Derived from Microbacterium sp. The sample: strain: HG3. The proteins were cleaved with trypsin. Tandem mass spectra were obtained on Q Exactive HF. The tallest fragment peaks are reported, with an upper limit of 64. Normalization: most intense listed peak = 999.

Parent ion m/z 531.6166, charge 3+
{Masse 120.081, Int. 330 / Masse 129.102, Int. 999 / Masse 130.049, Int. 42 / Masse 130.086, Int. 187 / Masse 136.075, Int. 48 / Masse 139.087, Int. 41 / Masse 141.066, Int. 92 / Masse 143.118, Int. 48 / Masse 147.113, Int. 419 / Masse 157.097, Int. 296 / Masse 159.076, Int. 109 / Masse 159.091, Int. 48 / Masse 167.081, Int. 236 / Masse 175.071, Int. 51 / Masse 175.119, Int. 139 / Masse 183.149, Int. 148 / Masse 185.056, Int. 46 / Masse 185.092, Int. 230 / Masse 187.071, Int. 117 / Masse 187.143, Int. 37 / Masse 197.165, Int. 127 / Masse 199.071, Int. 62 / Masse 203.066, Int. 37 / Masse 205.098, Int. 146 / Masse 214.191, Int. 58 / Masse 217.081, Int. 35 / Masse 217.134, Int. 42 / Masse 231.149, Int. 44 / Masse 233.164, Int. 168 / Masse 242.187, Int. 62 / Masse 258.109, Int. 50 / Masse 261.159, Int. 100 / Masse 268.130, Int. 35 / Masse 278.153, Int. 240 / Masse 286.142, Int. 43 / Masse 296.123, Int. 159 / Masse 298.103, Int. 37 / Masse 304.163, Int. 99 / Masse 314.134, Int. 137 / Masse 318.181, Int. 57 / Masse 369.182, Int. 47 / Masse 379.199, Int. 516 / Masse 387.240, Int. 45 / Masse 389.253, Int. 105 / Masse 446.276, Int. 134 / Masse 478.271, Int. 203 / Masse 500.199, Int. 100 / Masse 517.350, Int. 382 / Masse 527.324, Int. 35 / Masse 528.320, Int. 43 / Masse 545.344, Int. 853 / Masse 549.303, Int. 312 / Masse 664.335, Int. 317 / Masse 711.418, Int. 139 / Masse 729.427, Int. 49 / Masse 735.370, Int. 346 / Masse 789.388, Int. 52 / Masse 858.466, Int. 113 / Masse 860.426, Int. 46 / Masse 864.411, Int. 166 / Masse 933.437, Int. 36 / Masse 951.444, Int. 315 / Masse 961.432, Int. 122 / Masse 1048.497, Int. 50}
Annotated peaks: 129.102 [y(1)-H2O] | 545.344 [b(5)] | 379.199 [y(3)] | 147.113 [y(1)] | 517.350 [a(5)] | 735.370 [y(7)] | 120.081 [immonium F] | 664.335 [y(6)] | 951.444 [y(9)] | 549.303 [y(5)] | 157.097 [internal-GV] | 278.153 [y(2)] | 167.081 [internal-PS-H2O] | 185.092 [internal-PS] | 478.271 [y(4)] | 130.086 [y(1)-NH3] | 233.164 [internal-IF-CO] | 864.411 [y(8)] | 296.123 [internal-PSE-H2O] | 205.098 [internal-FG] | 711.418 [b(7)-H2O] | 314.134 [internal-PSE] | 446.276 [b(4)] | 187.071 [internal-AD] | 858.466 [b(8)] | 159.076 [internal-AD-CO] | 389.253 [b(3)] | 500.199 [internal-PSEAD] | 261.159 [internal-IF] | 304.163 [internal-FGV] | 242.187 [b(2)] | 199.071 [internal-SE-H2O] | 214.191 [a(2)] | 318.181 [internal-IFG] | 258.109 [internal-ADA] | 1048.497 [y(10)] | 729.427 [b(7)] | 528.320 [b(5)-NH3] | 286.142 [internal-DAV] | 933.437 [y(9)-H2O] | 217.081 [internal-SE]
Best candidate: KIFGVPSEADAVTMK
Match probability: 0.99
Cleavages seen: 13 of 14
Measured neutral mass: 1591.828 Da
Order taken from the database: K1-I2